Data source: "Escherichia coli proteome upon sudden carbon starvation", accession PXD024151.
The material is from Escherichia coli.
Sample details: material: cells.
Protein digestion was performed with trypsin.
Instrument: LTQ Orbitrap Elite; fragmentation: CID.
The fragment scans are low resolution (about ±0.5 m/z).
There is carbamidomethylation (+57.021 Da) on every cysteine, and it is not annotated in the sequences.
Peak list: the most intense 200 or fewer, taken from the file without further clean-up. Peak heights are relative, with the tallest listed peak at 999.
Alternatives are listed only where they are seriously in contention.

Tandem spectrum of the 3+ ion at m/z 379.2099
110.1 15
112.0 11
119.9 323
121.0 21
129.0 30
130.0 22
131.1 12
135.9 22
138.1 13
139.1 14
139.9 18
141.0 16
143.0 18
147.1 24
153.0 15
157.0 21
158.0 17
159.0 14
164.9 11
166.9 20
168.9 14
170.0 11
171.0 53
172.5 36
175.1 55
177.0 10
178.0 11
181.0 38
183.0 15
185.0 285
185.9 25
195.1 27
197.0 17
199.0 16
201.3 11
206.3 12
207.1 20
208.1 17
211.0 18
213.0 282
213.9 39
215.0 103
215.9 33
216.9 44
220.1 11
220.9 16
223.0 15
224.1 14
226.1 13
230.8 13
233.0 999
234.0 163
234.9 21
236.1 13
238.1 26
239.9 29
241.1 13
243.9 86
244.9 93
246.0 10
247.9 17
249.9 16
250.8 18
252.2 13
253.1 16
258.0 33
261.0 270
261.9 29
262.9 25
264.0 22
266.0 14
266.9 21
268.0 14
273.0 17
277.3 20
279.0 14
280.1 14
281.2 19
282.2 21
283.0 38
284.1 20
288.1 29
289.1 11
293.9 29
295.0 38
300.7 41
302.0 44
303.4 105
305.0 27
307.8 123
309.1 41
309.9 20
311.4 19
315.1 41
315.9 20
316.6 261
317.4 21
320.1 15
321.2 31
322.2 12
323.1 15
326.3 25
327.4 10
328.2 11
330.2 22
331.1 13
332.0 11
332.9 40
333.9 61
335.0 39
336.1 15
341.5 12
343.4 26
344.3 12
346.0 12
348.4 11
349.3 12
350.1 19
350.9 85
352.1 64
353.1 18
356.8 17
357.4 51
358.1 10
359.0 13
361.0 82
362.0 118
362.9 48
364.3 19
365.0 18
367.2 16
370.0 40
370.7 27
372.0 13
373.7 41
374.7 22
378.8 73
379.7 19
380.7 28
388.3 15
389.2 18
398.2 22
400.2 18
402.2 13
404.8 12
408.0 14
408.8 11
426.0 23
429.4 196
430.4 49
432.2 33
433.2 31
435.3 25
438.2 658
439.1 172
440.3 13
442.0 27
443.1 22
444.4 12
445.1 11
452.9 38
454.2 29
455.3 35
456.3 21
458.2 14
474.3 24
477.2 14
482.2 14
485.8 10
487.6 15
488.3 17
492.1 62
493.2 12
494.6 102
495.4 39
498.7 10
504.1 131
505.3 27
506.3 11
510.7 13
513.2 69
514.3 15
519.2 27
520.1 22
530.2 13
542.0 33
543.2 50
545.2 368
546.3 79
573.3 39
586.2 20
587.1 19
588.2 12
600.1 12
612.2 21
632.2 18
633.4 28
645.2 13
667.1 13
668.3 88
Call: FIQDLSERK
Posterior probability: 99%
Modifications: none
Theoretical neutral mass: 1134.6033 Da
Precursor error: +4.0 ppm
Matched intensity: 33%
Backbone bonds with an ion: 6 of 8
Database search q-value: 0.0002
Source protein: Transcription-repair-coupling factor (mfd, P30958)
Position in protein: 1121-1129
Protein's organism: Escherichia coli
Neutral mass: 1134.608 Da
Assigned peaks: a2 233.0, y7 2+ 438.2, imm F 119.9, b2 261.0, y5 2+ 316.6, b4 504.1, y5-H2O 2+ 307.8, y8 2+ 494.6, a3 361.0, y3 432.2, b4 iso1 505.3, y4 519.2, y1 147.1